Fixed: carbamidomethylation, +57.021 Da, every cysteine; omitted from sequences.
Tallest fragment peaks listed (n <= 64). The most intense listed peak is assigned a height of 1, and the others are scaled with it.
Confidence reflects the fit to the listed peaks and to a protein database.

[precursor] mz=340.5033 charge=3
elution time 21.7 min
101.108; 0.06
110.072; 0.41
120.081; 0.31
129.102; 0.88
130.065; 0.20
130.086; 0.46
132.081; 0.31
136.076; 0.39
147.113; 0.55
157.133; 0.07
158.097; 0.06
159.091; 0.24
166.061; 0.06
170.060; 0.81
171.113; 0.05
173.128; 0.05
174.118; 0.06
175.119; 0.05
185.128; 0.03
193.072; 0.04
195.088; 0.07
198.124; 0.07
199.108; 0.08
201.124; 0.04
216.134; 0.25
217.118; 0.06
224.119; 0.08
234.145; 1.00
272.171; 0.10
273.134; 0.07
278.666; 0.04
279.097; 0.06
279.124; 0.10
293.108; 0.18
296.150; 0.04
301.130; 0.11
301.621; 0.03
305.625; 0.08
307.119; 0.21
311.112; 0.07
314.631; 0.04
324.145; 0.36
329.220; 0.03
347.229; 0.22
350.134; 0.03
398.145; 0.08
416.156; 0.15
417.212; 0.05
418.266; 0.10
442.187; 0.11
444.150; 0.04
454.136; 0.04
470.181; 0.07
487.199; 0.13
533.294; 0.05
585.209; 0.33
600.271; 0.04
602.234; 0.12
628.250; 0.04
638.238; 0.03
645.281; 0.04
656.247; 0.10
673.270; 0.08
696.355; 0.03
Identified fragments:
147.113  y1
234.145  y2
347.229  y3
174.118  y3++
418.266  y4
533.294  y5
696.355  y6
417.212  y7++
324.145  b2
602.234  b4
301.621  b4++
673.270  b5
129.102  y1-H2O
130.086  y1-NH3
216.134  y2-H2O
217.118  y2-NH3
329.220  y3-H2O
201.124  y4-NH3++
296.150  a2
645.281  a5
157.133  AL-CO internal
185.128  AL internal
273.134  HY-CO internal
279.097  YD internal
301.130  HY internal
350.134  YDA internal
416.156  HYD internal
101.108  immonium K
110.072  immonium H
136.076  immonium Y
159.091  immonium W
Possible sequences:
  WHYDALSK 99%
PTMs: none
Share of listed intensity explained: 60%
Backbone bonds with an ion: 7 of 7
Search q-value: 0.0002
Protein: Collagen alpha-3(VI) chain isoform X1 (LOC106581666, A0A1S3NVS2)
Location: 2910-2917
Stretches of unproven order: none

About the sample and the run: The specimen is from Salmo salar. Recorded for this sample: material: blood serum. The enzyme used for digestion was trypsin. Instrument: Q Exactive; fragmentation: HCD.